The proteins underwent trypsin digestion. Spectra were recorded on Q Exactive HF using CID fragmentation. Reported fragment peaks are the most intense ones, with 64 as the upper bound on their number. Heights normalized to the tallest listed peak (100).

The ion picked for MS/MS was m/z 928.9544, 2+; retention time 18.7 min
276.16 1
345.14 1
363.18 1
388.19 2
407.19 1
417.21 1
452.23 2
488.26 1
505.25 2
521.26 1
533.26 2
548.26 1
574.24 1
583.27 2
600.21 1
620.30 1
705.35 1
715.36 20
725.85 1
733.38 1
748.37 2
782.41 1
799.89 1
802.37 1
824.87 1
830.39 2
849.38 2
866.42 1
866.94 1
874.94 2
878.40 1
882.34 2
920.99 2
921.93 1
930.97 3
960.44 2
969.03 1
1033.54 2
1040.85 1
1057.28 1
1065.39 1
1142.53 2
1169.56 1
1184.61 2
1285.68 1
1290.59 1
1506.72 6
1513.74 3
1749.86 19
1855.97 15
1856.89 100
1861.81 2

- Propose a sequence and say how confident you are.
  1) DIDTQTQKPDPPASSEK (high)

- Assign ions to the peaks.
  {"y2": 276.16, "y3": 363.18, "b9-18^2": 505.25, "y5": 521.26, "b11^2": 620.30, "y7": 715.36, "y14-18^2": 748.37, "b7": 802.37, "y8": 830.39, "b10": 1142.53, "y14": 1513.74, "precursor": 1856.89}